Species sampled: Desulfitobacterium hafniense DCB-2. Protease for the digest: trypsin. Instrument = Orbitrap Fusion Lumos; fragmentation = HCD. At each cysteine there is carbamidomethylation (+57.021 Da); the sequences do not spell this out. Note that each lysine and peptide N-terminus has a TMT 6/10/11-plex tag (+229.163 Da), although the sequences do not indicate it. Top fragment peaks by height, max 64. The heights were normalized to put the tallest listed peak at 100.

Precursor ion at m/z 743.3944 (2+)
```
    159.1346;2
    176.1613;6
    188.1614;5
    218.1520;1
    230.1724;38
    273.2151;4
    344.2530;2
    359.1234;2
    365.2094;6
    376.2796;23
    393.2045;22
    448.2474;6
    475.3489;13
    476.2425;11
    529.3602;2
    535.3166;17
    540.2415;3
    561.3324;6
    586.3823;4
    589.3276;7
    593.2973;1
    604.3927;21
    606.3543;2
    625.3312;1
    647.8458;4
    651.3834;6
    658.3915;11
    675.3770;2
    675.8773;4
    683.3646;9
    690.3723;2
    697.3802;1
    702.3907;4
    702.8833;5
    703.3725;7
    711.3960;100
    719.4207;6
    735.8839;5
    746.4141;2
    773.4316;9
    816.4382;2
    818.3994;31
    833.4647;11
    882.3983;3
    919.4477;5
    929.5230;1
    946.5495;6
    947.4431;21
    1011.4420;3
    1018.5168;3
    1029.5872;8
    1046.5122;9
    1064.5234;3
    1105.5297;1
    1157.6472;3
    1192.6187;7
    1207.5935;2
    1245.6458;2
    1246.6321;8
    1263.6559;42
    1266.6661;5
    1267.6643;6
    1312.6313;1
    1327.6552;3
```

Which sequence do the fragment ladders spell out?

Neutral precursor mass: 1484.774 Da, from m/z 743.3944 at charge 2+.

The y-ion series, read from the C-terminus, with a start of 19.018 (water plus a proton):
y1 376.2796: +357.2618 = K(+229.16)
y2 475.3489: +99.0693 = V
y3 604.3927: +129.0438 = E
y4 719.4207: +115.0280 = D
y5 833.4647: +114.0440 = N
y6 946.5495: +113.0848 = L/I
Subtracting the last y ion from MH+: 539.23 = a stretch of undetermined residues

The b ladder begins at 1.007 (a proton) and is read from the N-terminus:
b1 393.2045: +392.1972 = M(+31.99) with the terminal +229.16
b2 540.2415: +147.0370 = M(+15.99)
b? 882.3983: +342.1568 = a stretch of undetermined residues
b? 1011.4420: +129.0437 = E
Going from the last b ion to the whole peptide (MH+ minus water): 456.33 = possibly K(+229.16) + V (order not shown)

Result: M[Dioxidation]M[Oxidation]INDEVK, 1484.762 Da (calculated). The steps do not tell L from I, so the letters chosen there are not shown by the ladders.

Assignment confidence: 0.90
Ions assigned: cleaved tag at 230.1724, internal NDE at 359.1234, a1 at 365.2094, y1 at 376.2796, b1 at 393.2045, y2 at 475.3489, b2-CH4SO at 476.2425, b2 at 540.2415, y3-H2O at 586.3823, b3-CH4SO at 589.3276, y3 at 604.3927, a3 at 625.3312, y4-NH3 at 702.3907, b4-CH4SO at 703.3725, parent-CH4SO²⁺ at 711.3960, y4 at 719.4207, y5-NH3 at 816.4382, b5-CH4SO at 818.3994, y5 at 833.4647, b5 at 882.3983, y6-NH3 at 929.5230, y6 at 946.5495, b6-CH4SO at 947.4431, b6 at 1011.4420, y7-CH4SO at 1029.5872, b7-CH4SO at 1046.5122